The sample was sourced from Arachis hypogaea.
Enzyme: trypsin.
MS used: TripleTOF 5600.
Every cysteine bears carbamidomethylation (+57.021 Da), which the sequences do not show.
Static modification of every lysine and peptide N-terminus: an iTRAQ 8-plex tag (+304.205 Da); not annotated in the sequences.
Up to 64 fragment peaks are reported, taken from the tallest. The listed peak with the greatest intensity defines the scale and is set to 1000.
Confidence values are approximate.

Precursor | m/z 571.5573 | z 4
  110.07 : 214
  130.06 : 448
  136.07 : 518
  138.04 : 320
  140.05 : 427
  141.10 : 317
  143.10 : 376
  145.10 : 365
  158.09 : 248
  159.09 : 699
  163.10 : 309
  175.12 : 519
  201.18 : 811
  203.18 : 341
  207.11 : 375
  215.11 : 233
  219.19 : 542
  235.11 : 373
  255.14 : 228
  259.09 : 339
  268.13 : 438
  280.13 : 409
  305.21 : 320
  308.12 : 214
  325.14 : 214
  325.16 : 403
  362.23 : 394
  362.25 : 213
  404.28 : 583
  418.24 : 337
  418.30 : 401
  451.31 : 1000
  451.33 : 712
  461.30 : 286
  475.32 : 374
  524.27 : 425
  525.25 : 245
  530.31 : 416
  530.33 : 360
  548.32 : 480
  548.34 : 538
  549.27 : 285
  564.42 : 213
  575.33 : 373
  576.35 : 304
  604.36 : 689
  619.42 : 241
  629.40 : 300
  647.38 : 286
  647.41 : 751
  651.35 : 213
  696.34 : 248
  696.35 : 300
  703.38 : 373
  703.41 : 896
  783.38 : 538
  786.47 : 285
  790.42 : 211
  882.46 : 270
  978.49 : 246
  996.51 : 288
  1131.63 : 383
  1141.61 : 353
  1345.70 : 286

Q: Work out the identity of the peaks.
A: 175.12 (y1), 215.11 (y2-NH3), 404.28 (b1), 418.24 (y4), 461.30 (b2), 530.33 (b3-H2O), 548.34 (b3), 549.27 (y5), 629.40 (b4-H2O), 647.41 (b4), 696.35 (y6), 783.38 (y7), 882.46 (y8), 978.49 (y9-H2O), 996.51 (y9)

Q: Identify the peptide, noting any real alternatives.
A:
1. VGSVLGQENVNVSFMSVGR [0.99]

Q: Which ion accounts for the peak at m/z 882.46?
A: At m/z 882.46: y8, corresponding to the last 8 residues (VSFMSVGR), charge 1+.